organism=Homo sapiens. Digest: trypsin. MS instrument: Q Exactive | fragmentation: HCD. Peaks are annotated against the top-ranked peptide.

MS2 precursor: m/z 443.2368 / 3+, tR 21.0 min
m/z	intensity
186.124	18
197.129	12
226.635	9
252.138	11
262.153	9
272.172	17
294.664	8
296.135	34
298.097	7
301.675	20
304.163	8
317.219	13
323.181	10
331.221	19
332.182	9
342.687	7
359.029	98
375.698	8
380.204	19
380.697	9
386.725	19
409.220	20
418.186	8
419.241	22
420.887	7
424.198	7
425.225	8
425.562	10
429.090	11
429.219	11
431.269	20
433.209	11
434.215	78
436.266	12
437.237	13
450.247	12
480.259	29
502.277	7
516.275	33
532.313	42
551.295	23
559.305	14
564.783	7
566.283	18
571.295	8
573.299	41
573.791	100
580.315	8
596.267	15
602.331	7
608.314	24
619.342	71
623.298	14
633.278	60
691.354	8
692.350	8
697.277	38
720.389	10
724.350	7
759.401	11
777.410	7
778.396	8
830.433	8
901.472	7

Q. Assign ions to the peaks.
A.
- 296.135: b3
- 317.219: y3
- 380.204: y8-H2O^2
- 380.697: y8-NH3^2
- 409.220: b4
- 437.237: precursor-H2O^3
- 480.259: b5
- 532.313: y5
- 551.295: b6
- 608.314: b7
- 619.342: y6
- 691.354: b8-H2O
- 720.389: y7
- 759.401: y8-H2O
- 777.410: y8
- 830.433: y9-H2O
- 901.472: y10-H2O

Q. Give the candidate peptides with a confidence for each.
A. TGHIAAGTSTNGIK (0.99)